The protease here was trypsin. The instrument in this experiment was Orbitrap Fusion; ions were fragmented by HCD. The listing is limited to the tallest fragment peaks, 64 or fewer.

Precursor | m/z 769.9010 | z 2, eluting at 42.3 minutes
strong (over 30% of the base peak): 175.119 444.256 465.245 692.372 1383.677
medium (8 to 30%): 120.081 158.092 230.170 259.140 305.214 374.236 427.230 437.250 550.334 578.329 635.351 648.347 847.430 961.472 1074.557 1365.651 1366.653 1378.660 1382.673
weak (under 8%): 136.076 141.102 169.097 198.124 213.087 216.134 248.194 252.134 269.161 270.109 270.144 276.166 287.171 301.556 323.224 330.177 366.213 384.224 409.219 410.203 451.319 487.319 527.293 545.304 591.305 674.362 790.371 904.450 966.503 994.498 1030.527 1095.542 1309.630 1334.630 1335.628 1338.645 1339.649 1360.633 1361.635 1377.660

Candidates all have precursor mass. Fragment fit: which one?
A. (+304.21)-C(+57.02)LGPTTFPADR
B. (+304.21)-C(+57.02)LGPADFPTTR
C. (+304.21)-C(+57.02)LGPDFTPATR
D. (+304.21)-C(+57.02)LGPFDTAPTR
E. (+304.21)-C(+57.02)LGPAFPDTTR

Chosen: C ((+304.21)-C(+57.02)LGPDFTPATR). The b and y ions that match come to 7 for A, 8 for B, 14 for C, 12 for D and 8 for E.

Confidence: high
Fragment annotation: 120.081: Imm-F | 141.102: internal-PA-28 | 158.092: y1-17 | 169.097: internal-PA | 175.119: y1 | 213.087: internal-PD | 252.134: internal-TPA-18 | 259.140: y2-17 | 270.109: internal-GPD | 270.144: internal-TPA | 276.166: y2 | 305.214: intact tag | 330.177: y3-17 | 427.230: y4-17 | 437.250: a1 | 444.256: y4 | 465.245: b1 | 527.293: y5-18 | 545.304: y5 | 550.334: a2 | 578.329: b2 | 635.351: b3 | 674.362: y6-18 | 692.372: y6 | 790.371: y7-17 | 847.430: b5 | 904.450: y8 | 961.472: y9 | 966.503: a6 | 994.498: b6 | 1074.557: y10 | 1095.542: b7